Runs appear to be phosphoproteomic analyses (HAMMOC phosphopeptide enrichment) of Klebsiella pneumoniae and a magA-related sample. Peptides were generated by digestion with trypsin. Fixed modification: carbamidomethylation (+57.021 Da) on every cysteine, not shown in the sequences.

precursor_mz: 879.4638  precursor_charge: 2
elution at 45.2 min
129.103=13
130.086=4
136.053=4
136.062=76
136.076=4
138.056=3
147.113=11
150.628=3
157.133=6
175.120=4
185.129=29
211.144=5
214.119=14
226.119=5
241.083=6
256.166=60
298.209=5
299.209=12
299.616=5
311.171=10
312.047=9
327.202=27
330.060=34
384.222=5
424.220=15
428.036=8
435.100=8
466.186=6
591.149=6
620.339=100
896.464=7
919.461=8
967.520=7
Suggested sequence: IAAALGDNINGQPVNYK (prob. 0.90)
Monoisotopic mass: 1756.9108 Da
Measured neutral mass: 1756.913 Da
Residues whose order the peaks leave open: I1-A2, L5-I9, N10-Q12, P13-V14, N15-Y16
Peak assignments:
y1: 147.113
y3: 424.220
y5: 620.339
y8: 919.461
b2: 185.129
b3: 256.166
b4: 327.202
y1-H2O: 129.103
y1-NH3: 130.086
a2: 157.133
a4: 299.209
internal VN: 214.119
internal QP: 226.119
internal PVN: 311.171
immonium Y: 136.076